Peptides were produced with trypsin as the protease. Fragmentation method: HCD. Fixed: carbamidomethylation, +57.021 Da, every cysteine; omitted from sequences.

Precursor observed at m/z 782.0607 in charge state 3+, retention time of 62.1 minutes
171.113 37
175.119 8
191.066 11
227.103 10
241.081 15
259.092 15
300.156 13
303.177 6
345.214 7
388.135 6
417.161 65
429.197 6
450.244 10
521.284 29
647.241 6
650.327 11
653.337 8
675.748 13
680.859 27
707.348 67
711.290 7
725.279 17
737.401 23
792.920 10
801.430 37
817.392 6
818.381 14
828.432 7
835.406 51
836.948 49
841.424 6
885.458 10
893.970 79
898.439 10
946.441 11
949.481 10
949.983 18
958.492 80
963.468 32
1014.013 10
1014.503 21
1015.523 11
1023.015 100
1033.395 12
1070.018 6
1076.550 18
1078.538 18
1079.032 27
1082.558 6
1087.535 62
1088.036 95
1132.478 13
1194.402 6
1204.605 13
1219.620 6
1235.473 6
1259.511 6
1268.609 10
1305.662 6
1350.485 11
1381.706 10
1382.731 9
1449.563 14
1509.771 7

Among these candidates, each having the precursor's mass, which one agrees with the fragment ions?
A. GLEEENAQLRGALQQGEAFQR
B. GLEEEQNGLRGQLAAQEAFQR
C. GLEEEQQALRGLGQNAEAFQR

It's A: GLEEENAQLRGALQQGEAFQR.

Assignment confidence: 99%
Fragment ions: 171.113 = b2 | 175.119 = y1 | 241.081 = int EE-H2O | 259.092 = int EE | 300.156 = b3 | 303.177 = y2 | 388.135 = int EEE | 429.197 = b4 | 450.244 = y3 | 521.284 = y4 | 650.327 = y5 | 680.859 = y12 2+ | 707.348 = y6 | 737.401 = y13 2+ | 792.920 = y14-NH3 2+ | 801.430 = y14 2+ | 817.392 = y7-H2O | 818.381 = y7-NH3 | 828.432 = y15-NH3 2+ | 835.406 = y7 | 836.948 = y15 2+ | 885.458 = y16-NH3 2+ | 893.970 = y16 2+ | 946.441 = y8-NH3 | 949.481 = y17-H2O 2+ | 949.983 = y17-NH3 2+ | 958.492 = y17 2+ | 963.468 = y8 | 1014.013 = y18-H2O 2+ | 1014.503 = y18-NH3 2+ | 1023.015 = y18 2+ | 1076.550 = y9 | 1078.538 = y19-H2O 2+ | 1079.032 = y19-H2O 2+ iso1 | 1087.535 = y19 2+ | 1088.036 = y19 2+ iso1 | 1204.605 = y11 | 1381.706 = b13 | 1509.771 = b14